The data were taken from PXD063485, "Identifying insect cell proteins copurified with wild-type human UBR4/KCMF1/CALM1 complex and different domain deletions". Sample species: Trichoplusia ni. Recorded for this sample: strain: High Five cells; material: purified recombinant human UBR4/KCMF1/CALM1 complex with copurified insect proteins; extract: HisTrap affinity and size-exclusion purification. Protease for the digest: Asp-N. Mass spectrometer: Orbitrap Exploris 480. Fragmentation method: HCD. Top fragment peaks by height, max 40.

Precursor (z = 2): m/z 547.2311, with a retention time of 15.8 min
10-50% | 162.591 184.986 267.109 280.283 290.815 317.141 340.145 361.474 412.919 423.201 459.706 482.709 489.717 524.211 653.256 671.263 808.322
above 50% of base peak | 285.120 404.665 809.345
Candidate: DGLHEQEHE 99%
Theoretical neutral mass: 1092.4472 Da | Mass error: +0.4 ppm | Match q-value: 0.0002 | Source protein: Uncharacterized protein LOC113495989 isoform X1 (LOC113495989, A0A7E5VRB3) | Order not fixed by the main ion series: G2-L3, E5-E7, H8-E9
Peak assignments:
mz,ion
404.665,y(6)(2+)
285.120,y(2)
809.345,b(7)
808.322,y(6)
489.717,y(8)(2+)
267.109,y(2)-H2O
671.263,y(5)
524.211,y(4)-H2O
653.256,y(5)-H2O
423.201,b(4)